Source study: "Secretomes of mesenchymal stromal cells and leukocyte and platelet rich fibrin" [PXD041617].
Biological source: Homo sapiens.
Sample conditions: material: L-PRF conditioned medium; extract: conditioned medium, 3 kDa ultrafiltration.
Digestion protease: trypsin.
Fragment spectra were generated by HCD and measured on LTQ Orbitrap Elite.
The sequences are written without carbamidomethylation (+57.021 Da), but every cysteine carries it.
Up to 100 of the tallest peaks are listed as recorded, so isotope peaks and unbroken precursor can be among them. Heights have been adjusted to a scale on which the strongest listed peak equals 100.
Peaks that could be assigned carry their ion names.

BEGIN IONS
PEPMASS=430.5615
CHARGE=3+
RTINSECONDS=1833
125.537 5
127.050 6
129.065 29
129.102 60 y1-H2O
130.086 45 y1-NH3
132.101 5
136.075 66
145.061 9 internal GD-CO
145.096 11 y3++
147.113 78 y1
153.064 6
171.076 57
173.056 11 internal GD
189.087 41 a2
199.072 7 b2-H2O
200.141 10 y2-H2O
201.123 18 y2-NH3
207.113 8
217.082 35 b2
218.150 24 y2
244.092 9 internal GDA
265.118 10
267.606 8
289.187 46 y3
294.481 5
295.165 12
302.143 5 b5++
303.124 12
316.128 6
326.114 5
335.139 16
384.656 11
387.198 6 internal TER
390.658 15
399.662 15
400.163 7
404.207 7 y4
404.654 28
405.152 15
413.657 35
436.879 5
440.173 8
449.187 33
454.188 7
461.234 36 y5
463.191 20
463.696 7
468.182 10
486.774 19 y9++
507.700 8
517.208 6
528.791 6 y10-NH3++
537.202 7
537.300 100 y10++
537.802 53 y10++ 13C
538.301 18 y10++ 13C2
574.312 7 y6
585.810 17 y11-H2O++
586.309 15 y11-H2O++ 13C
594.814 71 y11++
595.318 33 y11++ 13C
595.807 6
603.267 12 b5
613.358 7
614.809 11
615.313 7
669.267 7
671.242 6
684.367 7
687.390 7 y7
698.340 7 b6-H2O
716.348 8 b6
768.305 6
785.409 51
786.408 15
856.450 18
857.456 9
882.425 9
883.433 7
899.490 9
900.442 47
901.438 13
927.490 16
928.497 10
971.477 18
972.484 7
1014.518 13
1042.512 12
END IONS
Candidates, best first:
#1 TDTERLIGDAAK (99%)
Modified residues: none
Monoisotopic mass: 1288.6623 Da
Mass error: +0.3 ppm
Share of listed intensity explained: 51%
Backbone bonds with an ion: 10 of 11
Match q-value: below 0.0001
Precursor neutral mass: 1288.663 Da
Termini: one end was not made by the enzyme
Residues whose order the peaks leave open: E4-R5